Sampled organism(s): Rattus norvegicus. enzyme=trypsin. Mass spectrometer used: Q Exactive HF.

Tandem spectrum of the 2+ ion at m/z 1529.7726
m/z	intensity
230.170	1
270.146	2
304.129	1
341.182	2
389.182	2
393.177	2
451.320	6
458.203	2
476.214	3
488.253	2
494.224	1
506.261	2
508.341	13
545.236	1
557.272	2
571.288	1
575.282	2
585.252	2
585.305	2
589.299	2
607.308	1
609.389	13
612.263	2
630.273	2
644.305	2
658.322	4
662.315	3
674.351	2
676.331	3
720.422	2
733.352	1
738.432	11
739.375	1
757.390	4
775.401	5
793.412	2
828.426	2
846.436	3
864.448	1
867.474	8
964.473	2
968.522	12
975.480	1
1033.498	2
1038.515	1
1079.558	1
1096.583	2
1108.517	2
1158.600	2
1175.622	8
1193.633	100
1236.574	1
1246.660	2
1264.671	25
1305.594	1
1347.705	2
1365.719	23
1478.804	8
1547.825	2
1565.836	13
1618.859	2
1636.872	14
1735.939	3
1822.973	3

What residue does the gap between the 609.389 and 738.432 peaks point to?
Observed 129.043, residue mass 129.043, matched to glutamate (E).

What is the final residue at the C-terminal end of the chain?
K, lysine.

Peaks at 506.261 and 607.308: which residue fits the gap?
The residue matching the gap of 101.047 is threonine (T), residue mass 101.048.

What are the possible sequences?
1) LSSFATSVAEDQSVASLTAPQTEETGK(tmtpro)	99%

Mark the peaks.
{"270.146": "b3-H2O", "393.177": "internal-SSFA", "451.320": "y1", "488.253": "b5-H2O", "506.261": "b5", "508.341": "y2", "585.252": "internal-PQTEE", "589.299": "b6-H2O", "607.308": "b6", "609.389": "y3", "676.331": "b7-H2O", "720.422": "y4-H2O", "738.432": "y4", "775.401": "b8-H2O", "793.412": "b8", "846.436": "b9-H2O", "864.448": "b9", "867.474": "y5", "968.522": "y6", "975.480": "b10-H2O", "1079.558": "y7-NH3", "1096.583": "y7", "1108.517": "b11", "1175.622": "y8-H2O", "1193.633": "y8", "1236.574": "b12", "1246.660": "y9-H2O", "1264.671": "y9", "1305.594": "b13-H2O", "1347.705": "y10-H2O", "1365.719": "y10", "1478.804": "y11", "1547.825": "y12-H2O", "1565.836": "y12", "1618.859": "y13-H2O", "1636.872": "y13", "1735.939": "y14", "1822.973": "y15"}

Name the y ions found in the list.
y1, y2, y3, y4, y5, y6, y7, y8, y9, y10, y11, y12, y13, y14 and y15.

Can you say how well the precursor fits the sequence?
The m/z calculates to 1529.7730, so the error is -0.3 ppm.